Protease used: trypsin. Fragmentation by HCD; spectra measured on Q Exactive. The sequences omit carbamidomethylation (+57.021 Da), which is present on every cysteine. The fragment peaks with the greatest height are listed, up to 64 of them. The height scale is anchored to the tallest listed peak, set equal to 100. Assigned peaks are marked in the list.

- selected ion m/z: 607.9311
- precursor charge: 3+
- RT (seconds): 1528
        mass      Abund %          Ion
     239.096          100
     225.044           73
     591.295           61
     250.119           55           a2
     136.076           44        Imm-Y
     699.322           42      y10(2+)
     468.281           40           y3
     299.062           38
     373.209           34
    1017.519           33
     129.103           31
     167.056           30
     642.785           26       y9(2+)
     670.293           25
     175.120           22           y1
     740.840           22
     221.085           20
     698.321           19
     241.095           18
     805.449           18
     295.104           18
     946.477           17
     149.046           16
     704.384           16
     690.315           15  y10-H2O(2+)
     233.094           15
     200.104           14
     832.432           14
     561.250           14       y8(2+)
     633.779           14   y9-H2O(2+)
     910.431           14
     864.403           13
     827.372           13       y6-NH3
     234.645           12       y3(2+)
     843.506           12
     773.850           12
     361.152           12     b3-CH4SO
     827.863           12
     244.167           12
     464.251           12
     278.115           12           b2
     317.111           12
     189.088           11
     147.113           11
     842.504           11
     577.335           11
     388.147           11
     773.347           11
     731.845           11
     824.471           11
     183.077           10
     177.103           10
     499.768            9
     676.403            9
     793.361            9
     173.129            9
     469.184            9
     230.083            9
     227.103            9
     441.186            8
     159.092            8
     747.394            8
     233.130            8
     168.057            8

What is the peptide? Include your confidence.
#1 NYM(+15.99)IYNYCTDHRR [very high]

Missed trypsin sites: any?
Yes; the enzyme missed 1, after R12.

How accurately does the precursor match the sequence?
The calculated m/z equals 607.9314; accordingly, the error equals -0.4 ppm.

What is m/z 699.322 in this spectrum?
The ion observed at m/z 699.322 is y10(2+). It represents the last 10 residues (IYNYCTDHRR), charge 2+.

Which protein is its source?
Xyloglucan endotransglucosylase/hydrolase protein 24 (XTH24, P24806, Arabidopsis thaliana), residues 244 to 256.